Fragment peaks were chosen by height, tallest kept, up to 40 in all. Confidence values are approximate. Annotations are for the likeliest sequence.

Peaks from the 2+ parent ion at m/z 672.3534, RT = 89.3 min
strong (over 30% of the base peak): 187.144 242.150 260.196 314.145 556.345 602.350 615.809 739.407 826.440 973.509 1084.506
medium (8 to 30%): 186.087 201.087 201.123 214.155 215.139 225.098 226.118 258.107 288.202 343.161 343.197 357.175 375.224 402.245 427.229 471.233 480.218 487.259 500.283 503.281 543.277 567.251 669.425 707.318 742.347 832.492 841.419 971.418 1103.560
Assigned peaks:
  260.196 y2
  826.440 y7
  973.509 y8
  1084.506 b10
  739.407 y6
  242.150 b3
  602.350 y5
  615.809 y11++
  201.087 AE internal
  258.107 GAE internal
  503.281 y4
  841.419 b8
  742.347 b7
  225.098 SH internal
  480.218 HVQD internal
  375.224 y3
  487.259 y8++
  214.155 a3
  357.175 QDL internal
  343.161 VQD internal
  471.233 FSHV internal
Match: LGAEFSHVQDLK (prob. 99%)
Chemical formula: C60H94N16O19; Theoretical neutral mass: 1342.6881 Da; Share of listed intensity explained: 58%; Cleavages seen: 9 of 11; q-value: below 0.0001; Source protein: Citramalate synthase (leuA-1, Q8KES0); Residues: 254-265; Organism: Chlorobaculum tepidum; Neutral mass: 1342.692 Da; Residues the ladder does not order: G2-A3, L11-K12

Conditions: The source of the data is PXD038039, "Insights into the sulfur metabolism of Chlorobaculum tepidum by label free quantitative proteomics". The material is from Chlorobaculum tepidum TLS. Conditions of this sample: material: whole cell lysate; time: 20 hours post incubation. Digestion was done with trypsin. Frag. method: HCD.